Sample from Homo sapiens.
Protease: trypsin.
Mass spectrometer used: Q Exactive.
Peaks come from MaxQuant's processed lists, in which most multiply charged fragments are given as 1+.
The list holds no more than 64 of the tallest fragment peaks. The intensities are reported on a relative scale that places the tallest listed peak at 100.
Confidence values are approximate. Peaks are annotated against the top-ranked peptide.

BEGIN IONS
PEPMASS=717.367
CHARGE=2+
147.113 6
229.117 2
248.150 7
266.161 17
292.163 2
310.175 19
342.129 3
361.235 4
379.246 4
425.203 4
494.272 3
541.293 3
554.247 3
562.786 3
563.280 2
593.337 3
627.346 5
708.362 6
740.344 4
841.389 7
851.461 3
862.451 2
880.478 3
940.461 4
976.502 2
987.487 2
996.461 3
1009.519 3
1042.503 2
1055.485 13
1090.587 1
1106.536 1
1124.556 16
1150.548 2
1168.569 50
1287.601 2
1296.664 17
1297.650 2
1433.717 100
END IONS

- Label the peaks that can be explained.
  147.113 -> y1, 229.117 -> int LD, 248.150 -> b2-18, 266.161 -> b2, 292.163 -> y2-18, 310.175 -> y2, 361.235 -> b3-18, 379.246 -> b3, 425.203 -> y3, 494.272 -> b4, 554.247 -> y4, 562.786 -> b10(2+), 593.337 -> b5, 708.362 -> prec-18(2+), 740.344 -> y6, 841.389 -> y7, 880.478 -> b8, 940.461 -> y8, 1009.519 -> b9, 1055.485 -> y9, 1106.536 -> b10-18, 1124.556 -> b10, 1150.548 -> y10-18, 1168.569 -> y10, 1296.664 -> y11, 1433.717 -> prec

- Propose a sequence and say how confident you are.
  HKLDVTSVEDYK (99%)

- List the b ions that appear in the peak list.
  b2, b3, b4, b5, b8, b9 and b10.

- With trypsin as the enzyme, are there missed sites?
  No cut occurred after K2, so the count is 1.

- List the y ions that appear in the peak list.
  y1, y2, y3, y4, y6, y7, y8, y9, y10 and y11.